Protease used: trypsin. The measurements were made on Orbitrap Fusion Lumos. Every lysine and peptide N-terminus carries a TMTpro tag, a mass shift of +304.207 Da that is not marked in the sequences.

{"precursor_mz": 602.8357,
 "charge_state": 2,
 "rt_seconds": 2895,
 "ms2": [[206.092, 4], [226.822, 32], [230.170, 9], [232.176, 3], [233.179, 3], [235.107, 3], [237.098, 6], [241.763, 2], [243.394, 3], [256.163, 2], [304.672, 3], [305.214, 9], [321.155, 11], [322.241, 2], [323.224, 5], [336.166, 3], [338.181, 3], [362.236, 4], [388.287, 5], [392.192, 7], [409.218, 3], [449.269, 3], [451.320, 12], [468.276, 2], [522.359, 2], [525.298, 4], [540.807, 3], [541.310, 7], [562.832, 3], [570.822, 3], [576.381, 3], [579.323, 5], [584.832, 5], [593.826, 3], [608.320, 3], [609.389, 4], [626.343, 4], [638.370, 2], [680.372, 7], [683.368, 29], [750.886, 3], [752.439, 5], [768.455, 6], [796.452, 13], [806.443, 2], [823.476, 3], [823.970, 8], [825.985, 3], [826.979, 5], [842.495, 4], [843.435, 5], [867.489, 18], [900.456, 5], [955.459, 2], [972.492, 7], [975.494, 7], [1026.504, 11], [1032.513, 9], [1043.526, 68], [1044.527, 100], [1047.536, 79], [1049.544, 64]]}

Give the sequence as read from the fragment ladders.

From precursor m/z 602.8357 and charge 2+, the neutral mass comes to 1203.657 Da.

y ions: C-terminus first, starting mass water plus a proton (19.018):
y2 338.181: +319.163 = a mass that would fit R + Y
y3 409.218: +71.037 = A
y5 579.323: +170.105 = a mass that would fit A + V, or G + L/I
y6 680.372: +101.049 = T
y7 843.435: +163.063 = Y
Last y ion to whole peptide (MH+): 361.23 = G with the terminal +304.21

Starting from a proton (1.007), the b series reads from the N-terminus:
b1 362.236: +361.229 = G with the terminal +304.21
b2 525.298: +163.062 = Y
b3 626.343: +101.045 = T
b4 683.368: +57.025 = G
b5 796.452: +113.084 = L/I
b6 867.489: +71.037 = A
Mass difference, last b ion to MH+ minus H2O: 319.16 = a mass that would fit R + Y

From these steps alone: GYTGLA{319.163}. Any L could be I.

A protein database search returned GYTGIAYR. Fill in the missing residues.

The gap of 319.163 is YR, calculated 319.164.
Whole peptide: calculated 1203.657 Da, measured 1203.657.

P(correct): 99%
Assigned peaks:
  305.214 tag ion
  321.155 y2-NH3
  338.181 y2
  362.236 b1
  392.192 y3-NH3
  409.218 y3
  525.298 b2
  579.323 y5
  593.826 p-H2O^2+
  626.343 b3
  680.372 y6
  683.368 b4
  768.455 a5
  796.452 b5
  843.435 y7
  867.489 b6